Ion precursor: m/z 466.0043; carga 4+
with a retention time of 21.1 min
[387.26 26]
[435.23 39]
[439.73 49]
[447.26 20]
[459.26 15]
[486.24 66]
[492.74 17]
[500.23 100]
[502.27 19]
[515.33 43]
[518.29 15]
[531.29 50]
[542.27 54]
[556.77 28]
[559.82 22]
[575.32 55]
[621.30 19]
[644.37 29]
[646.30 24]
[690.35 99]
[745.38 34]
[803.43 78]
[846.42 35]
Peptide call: VTVSKDDTVILDGAGDKK, probability 90%
Modifications: none | Formula: C79H137N21O30 | Calculated mass: 1859.9840 Da | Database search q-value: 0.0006 | Stretches of unproven order: V1-K5, V9-I10, G15-K18
Fragment ions:
447.26 y4
515.33 b5
518.29 y5
575.32 y6
690.35 y7
745.38 b7
803.43 y8
846.42 b8

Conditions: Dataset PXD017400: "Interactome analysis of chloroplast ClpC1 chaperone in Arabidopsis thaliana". The sample was prepared from Arabidopsis thaliana. Sample conditions: material: rosette leaf, StrepTactin affinity eluate. Proteolysis: trypsin. Mass spectrometer used: Q Exactive.